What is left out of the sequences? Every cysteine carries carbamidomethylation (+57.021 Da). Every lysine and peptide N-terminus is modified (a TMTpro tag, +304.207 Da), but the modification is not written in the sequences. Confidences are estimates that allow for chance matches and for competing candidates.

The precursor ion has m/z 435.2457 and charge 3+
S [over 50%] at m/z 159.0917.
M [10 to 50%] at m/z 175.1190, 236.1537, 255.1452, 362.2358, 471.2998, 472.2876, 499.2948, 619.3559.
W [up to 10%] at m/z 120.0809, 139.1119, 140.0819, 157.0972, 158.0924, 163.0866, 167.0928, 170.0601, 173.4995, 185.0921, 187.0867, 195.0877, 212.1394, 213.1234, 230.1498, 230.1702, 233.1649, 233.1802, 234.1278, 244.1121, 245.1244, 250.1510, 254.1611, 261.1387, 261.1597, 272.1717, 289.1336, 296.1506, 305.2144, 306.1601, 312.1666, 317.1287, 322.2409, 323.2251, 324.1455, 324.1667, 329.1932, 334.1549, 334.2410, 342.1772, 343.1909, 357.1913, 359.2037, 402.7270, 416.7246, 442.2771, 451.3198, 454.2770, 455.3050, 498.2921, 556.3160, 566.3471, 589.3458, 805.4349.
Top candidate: GHWFLSPR
Chance of being right: 0.99
Not ruled out: none in contention
Chemical formula: C56[13C]7H91N15[15N]2O13; Precursor error: -0.4 ppm; Intensity explained: 81%; Cleavages seen: 7 of 7; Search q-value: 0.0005; Residues the ladder does not order: none
Annotated peaks:
immonium F: 120.0809
int(SP-CO): 157.0972
y1-NH3: 158.0924
immonium W: 159.0917
y1: 175.1190
int(SP): 185.0921
int(FL-CO): 233.1649
b2^2+: 250.1510
y2-H2O: 254.1611
y2-NH3: 255.1452
int(FL): 261.1597
y2: 272.1717
int(HW-CO): 296.1506
intact tag: 305.2144
int(WF-CO): 306.1601
int(HW): 324.1455
int(WF): 334.1549
a1: 334.2410
y3-NH3: 342.1772
b3^2+: 343.1909
y3: 359.2037
b1: 362.2358
b4^2+: 416.7246
y4-H2O: 454.2770
a2: 471.2998
y4: 472.2876
b2: 499.2948
y5: 619.3559
y6: 805.4349

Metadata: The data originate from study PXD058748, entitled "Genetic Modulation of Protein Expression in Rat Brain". This one is from Rattus norvegicus. Sample details: material: whole brain. Digestion: trypsin. Peptides were fragmented with HCD and the spectra were recorded on Orbitrap Fusion.